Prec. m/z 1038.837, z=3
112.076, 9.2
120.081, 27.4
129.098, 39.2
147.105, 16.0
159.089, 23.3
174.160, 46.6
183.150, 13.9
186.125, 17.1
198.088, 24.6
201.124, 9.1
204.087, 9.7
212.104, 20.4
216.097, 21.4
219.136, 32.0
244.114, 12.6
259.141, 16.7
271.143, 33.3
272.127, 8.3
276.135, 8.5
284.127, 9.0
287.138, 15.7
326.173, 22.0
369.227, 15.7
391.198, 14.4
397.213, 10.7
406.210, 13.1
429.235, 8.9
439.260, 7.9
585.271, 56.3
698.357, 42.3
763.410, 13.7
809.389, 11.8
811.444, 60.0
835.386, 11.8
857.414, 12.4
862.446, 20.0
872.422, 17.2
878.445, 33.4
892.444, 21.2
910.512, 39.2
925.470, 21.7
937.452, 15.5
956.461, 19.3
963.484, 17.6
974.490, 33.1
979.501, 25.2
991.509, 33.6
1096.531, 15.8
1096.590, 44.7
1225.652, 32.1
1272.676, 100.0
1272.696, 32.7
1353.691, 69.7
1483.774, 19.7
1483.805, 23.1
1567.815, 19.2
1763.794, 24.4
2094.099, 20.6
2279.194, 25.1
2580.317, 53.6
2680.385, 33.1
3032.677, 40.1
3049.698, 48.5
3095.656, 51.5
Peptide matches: {"ASGAFTGENSVEQIK(+27.99)DVGAEWVILGHSER": "fairly confident"}
Modified residues: formylation on K15
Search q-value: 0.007
Precursor neutral mass: 3113.489 Da
Order taken from the database: A1-G3, F5-T6, G7-V11, E12-I14, D16-V17, G18-A19, G25-H26, S27-R29
Peaks accounted for: 120.081 immonium F, 159.089 immonium W, 198.088 b3-H2O, 216.097 b3, 259.141 a4, 272.127 internal DVG, 276.135 internal GAF, 287.138 b4, 391.198 y3, 397.213 y7-H2O²⁺, 585.271 y5, 698.357 y6, 811.444 y7, 862.446 y15²⁺, 872.422 b17-H2O²⁺, 910.512 y8, 974.490 y17-NH3²⁺, 1096.590 y9, 1225.652 y10, 1353.691 y12, 1567.815 y14, 2094.099 y18, 2580.317 y23

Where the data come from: Enzyme used for proteolysis: trypsin.